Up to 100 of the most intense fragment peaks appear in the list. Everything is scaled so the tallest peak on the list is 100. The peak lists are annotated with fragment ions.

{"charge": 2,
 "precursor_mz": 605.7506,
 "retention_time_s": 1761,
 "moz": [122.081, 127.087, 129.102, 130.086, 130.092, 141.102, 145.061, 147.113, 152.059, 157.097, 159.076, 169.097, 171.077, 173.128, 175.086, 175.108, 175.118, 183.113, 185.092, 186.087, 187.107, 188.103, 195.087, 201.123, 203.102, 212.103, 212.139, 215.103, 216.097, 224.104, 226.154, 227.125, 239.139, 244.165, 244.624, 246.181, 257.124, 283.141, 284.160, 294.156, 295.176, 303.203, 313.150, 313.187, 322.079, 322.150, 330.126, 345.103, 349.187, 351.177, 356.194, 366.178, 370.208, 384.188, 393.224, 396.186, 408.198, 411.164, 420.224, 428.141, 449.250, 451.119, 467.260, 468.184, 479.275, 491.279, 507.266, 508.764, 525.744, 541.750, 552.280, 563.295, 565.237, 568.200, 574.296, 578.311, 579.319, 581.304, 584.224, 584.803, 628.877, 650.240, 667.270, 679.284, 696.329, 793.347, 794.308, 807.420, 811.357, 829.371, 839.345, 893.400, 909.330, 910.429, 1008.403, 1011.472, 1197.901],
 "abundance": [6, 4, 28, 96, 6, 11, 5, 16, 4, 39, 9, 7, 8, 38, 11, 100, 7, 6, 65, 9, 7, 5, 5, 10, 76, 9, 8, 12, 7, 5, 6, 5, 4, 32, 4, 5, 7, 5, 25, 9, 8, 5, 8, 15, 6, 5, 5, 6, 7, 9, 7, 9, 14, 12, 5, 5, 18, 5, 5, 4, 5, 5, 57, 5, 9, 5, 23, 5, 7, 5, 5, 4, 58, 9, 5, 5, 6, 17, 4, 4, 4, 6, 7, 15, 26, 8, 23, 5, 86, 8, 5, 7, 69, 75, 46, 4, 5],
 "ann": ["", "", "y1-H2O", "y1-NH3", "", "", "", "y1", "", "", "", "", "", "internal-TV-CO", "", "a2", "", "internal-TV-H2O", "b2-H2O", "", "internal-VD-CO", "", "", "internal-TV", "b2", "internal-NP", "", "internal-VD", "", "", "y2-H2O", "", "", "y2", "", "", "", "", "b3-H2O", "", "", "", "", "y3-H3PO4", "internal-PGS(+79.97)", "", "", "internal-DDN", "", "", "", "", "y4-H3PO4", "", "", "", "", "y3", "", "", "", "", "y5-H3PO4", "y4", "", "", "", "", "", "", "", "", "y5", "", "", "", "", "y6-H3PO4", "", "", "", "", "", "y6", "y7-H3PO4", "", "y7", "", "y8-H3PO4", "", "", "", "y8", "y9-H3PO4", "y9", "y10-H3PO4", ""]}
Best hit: TTVDDNPGS(+79.97)PK
Match confidence: high
Mods: phosphorylation on S9 | Precursor mass error: -4.0 ppm | Bonds covered: 9 of 10

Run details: The sample under study is from Marchantia polymorpha. Peptides were generated by digestion with trypsin. Recorded with HCD fragmentation (instrument: Orbitrap Exploris 480).